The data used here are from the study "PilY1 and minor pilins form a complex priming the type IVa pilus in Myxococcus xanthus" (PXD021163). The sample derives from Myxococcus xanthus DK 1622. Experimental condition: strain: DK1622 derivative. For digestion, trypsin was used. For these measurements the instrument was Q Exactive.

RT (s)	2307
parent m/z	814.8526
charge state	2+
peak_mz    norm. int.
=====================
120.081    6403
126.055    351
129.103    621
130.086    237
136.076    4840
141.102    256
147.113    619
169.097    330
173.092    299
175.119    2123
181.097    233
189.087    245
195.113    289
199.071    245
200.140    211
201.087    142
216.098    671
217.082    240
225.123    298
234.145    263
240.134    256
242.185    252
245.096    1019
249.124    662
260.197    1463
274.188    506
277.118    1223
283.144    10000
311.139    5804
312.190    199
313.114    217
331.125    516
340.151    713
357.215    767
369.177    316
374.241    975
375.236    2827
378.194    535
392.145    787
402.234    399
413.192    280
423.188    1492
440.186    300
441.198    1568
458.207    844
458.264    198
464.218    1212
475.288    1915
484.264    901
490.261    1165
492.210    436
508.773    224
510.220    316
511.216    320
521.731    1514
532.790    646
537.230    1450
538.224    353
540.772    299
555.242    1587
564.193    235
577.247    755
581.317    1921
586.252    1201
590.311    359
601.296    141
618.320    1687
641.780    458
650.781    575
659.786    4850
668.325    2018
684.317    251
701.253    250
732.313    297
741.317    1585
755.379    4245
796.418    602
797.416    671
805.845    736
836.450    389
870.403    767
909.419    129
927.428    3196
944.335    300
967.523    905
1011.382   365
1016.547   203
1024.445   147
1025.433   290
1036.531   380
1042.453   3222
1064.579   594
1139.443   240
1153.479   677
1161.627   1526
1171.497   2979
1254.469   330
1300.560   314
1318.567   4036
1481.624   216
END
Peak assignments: 120.081 imm. F, 136.076 imm. Y, 175.119 y1, 189.087 int. DT-CO, 199.071 int. DT-H2O, 217.082 int. DT, 249.124 int. FE-CO, 274.188 y2, 277.118 int. FE, 283.144 a2, 311.139 b2, 375.236 y3, 378.194 y6++, 392.145 int. FED, 458.207 b3, 464.218 y8++, 490.261 y4, 521.731 y9++, 577.247 y10-H2O++, 586.252 y10++, 601.296 y5-NH3, 618.320 y5, 650.781 y11-H2O++, 659.786 y11++, 732.313 y12-H2O++, 741.317 y12++, 755.379 y6, 805.845 p-H2O++, 870.403 y7, 909.419 y8-H2O, 927.428 y8, 1011.382 b8, 1024.445 y9-H2O, 1025.433 y9-NH3, 1042.453 y9, 1139.443 b9, 1153.479 y10-H2O, 1171.497 y10, 1254.469 b10, 1300.560 y11-H2O, 1318.567 y11, 1481.624 y12
Sequence: FYFEDGDHQDTVR
Posterior probability: 99%
Mods: none
Molecular formula: C72H97N19O25
Calculated mass: 1627.6903 Da
Share of listed intensity explained: 68%
Cleavages seen: 12 of 12
Protein match: Tryptophan halogenase (MXAN_1285, Q1DCT1)
Order taken from the database: none
Likely also present: EAPAAEKEPLPM(+15.99)PPPPAQTAPASK, charge 3, m/z 814.42; its peaks: 147.113 y1, 201.087 b2, 234.145 y2, 369.177 b4, 402.234 y4, 967.523 y10, 1036.531 b10, 1064.579 y11, 1161.627 y12